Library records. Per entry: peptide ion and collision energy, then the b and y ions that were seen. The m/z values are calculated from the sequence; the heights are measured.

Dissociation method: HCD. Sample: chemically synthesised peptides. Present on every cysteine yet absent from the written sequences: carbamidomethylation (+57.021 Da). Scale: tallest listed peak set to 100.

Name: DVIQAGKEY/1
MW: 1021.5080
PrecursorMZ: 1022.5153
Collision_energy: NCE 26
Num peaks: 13
215.103 10 b2
328.187 17 b3
439.219 19 y3
456.245 27 b4
496.240 44 y4
527.282 29 b5
567.277 46 y5
584.304 21 b6
695.336 31 y6
712.399 13 b7
808.420 18 y7
841.441 100 b8
907.488 9 y8

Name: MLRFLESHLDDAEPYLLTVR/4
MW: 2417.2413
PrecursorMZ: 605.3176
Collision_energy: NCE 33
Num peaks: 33
175.119 13 y1
201.120 3 b3^2
244.663 2 y4^2
245.132 1 b2
274.187 7 y2
301.205 1 y5^2
375.235 45 y3
401.233 3 b3
431.263 18 y7^2
453.224 2 b11^3
488.319 89 y4
507.763 18 b8^2
548.301 1 b4
564.305 11 b9^2
601.403 73 y5
621.819 18 b10^2
644.317 1 b16^3
661.385 4 b5
679.332 75 b11^2
714.851 59 b12^2
764.466 26 y6
779.372 100 b13^2
790.428 12 b6
827.898 20 b14^2
861.519 21 y7
877.460 9 b7
909.430 7 b15^2
1014.519 8 b8
1127.603 2 b9
1242.630 1 b10
1357.657 2 b11
1428.694 1 b12
1557.737 2 b13

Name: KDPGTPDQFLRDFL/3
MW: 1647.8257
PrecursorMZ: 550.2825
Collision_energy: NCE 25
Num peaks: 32
132.102 38 y1
244.129 16 b2
275.653 2 y4^2
279.170 7 y2
298.656 1 b6^2
332.195 3 y5^2
341.182 1 b3
356.169 6 b7^2
394.197 2 y3
398.203 4 b4
405.729 18 y6^2
420.198 24 b8^2
469.758 10 y7^2
493.733 24 b9^2
499.251 100 b5
527.272 1 y8^2
550.298 56 y4
575.798 47 y9^2
626.322 1 y10^2
628.325 14 b11^2
663.382 76 y5
685.839 49 b12^2
703.359 12 y12^2
711.331 27 b7
759.373 96 b13^2
760.873 2 y13^2
810.451 65 y6
839.389 31 b8
938.509 12 y7
986.458 8 b9
1053.536 4 y8
1150.589 2 y9

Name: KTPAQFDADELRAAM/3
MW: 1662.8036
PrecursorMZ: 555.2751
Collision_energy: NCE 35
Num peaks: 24
150.058 71 y1
221.095 8 y2
230.150 28 b2
263.653 7 b5^2
327.203 7 b3
337.187 3 b6^2
394.701 3 b7^2
398.240 18 b4
448.234 41 y4
526.298 39 b5
561.318 100 y5
673.367 13 b6
686.846 6 b12^2
690.360 78 y6
722.365 11 b13^2
757.884 9 b14^2
788.394 40 b7
805.387 85 y7
859.431 6 b8
876.424 59 y8
974.458 13 b9
991.451 33 y9
1103.500 4 b10
1138.520 11 y10

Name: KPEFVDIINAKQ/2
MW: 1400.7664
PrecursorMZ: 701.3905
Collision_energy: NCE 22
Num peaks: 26
147.076 24 y1
226.155 22 b2
275.171 25 y2
346.208 11 y3
355.198 6 b3
460.251 14 y4
471.768 4 b8^2
502.266 4 b4
528.790 11 b9^2
564.308 9 b10^2
573.336 8 y5
601.334 10 b5
628.356 46 b11^2
637.343 45 y11^2
686.420 21 y6
716.361 22 b6
801.446 12 y7
829.445 22 b7
900.515 7 y8
942.529 45 b8
1047.583 10 y9
1056.572 30 b9
1127.609 100 b10
1176.626 25 y10
1255.704 24 b11
1273.679 25 y11

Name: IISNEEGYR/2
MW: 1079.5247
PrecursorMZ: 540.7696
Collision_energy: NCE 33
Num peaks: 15
175.119 3 y1
227.175 14 b2
314.207 1 b3
338.182 1 y2
384.170 1 y6^2
395.204 8 y3
427.686 1 y7^2
484.228 1 y8^2
524.246 7 y4
557.293 1 b5
653.289 5 y5
686.336 1 b6
767.332 8 y6
854.364 100 y7
967.448 11 y8

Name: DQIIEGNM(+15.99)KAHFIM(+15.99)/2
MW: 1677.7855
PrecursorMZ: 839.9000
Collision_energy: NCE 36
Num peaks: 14
166.053 12 y1
244.093 100 b2
279.137 7 y2
357.177 33 b3
426.206 2 y3
470.261 2 b4
563.265 6 y4
627.301 6 b11^2
634.302 4 y5
661.815 2 y11^2
718.357 2 y12^2
762.397 2 y6
1080.496 4 y9
1209.539 4 y10

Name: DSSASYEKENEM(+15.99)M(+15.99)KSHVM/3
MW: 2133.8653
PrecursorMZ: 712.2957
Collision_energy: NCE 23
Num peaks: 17
150.058 6 y1
203.066 23 b2
249.127 15 y2
290.098 6 b3
361.135 8 b4
448.195 7 y7^2
569.738 9 y9^2
694.270 8 b12^2
698.307 32 y11^2
762.828 18 y12^2
844.360 37 y13^2
887.876 100 y14^2
895.383 8 y7
923.394 49 y15^2
943.880 48 b16^2
966.910 53 y16^2
993.414 7 b17^2

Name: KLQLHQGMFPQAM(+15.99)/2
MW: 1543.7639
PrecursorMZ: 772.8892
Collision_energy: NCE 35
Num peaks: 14
166.053 100 y1
237.090 58 y2
242.186 14 b2
370.245 15 b3
403.238 18 b7^2
462.202 69 y4
468.758 10 b8^2
483.329 15 b4
542.292 15 b9^2
620.388 31 b5
748.446 22 b6
805.468 14 b7
936.508 29 b8
1083.577 49 b9

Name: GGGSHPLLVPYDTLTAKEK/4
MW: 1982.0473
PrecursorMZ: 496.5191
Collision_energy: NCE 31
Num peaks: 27
115.050 9 b2
147.113 24 y1
276.155 14 y2
288.671 3 y5^2
360.195 7 b8^2
389.208 34 y10^3
395.737 10 y7^2
396.163 10 b5
404.250 9 y3
422.231 2 y11^3
453.251 5 y8^2
458.256 4 b10^2
475.287 15 y4
534.782 11 y9^2
576.335 32 y5
583.309 100 y10^2
597.301 3 b12^2
606.299 30 b7
632.843 2 y11^2
689.419 13 y6
719.383 85 b8
790.467 19 y7
818.452 26 b9
905.494 32 y8
906.499 13 y16^2
1068.557 18 y9
1165.610 6 y10

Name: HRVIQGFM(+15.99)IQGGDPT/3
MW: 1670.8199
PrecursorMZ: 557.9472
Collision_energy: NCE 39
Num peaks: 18
120.066 6 y1
147.587 1 b2^2
217.118 100 y2
294.167 13 b2
317.693 6 b5^2
332.145 2 y3
346.204 21 b6^2
393.236 7 b3
419.738 44 b7^2
493.255 48 b8^2
506.320 12 b4
549.797 2 b9^2
613.827 1 b10^2
634.378 12 b5
691.400 24 b6
838.468 22 b7
985.504 9 b8
1098.588 2 b9

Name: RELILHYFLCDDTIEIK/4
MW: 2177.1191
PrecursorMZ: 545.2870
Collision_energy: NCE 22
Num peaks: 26
147.113 9 y1
251.665 5 y4^2
260.197 13 y2
302.189 9 y5^2
359.703 4 y6^2
381.735 5 b6^2
389.239 19 y3
395.897 1 b9^3
417.216 1 y7^2
449.241 4 b10^3
463.266 7 b7^2
487.583 1 b11^3
497.232 7 y8^2
502.324 38 y4
536.801 74 b8^2
559.608 17 b13^3
593.343 100 b9^2
603.371 43 y5
673.358 34 b10^2
718.398 23 y6
730.871 26 b11^2
788.385 29 b12^2
833.425 28 y7
838.909 14 b13^2
959.972 5 b15^2
993.456 4 y8

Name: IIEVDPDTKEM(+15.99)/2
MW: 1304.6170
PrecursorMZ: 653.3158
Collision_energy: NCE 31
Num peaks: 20
166.053 7 y1
227.175 92 b2
295.096 4 y2
356.218 66 b3
368.663 24 y6^2
423.191 15 y3
426.176 9 y7^2
455.286 6 b4
475.710 1 y8^2
524.238 25 y4
540.232 1 y9^2
570.313 6 b5
596.774 2 y10^2
639.265 8 y5
736.318 100 y6
851.345 34 y7
950.414 20 y8
1079.456 32 y9
1140.578 1 b10
1192.540 3 y10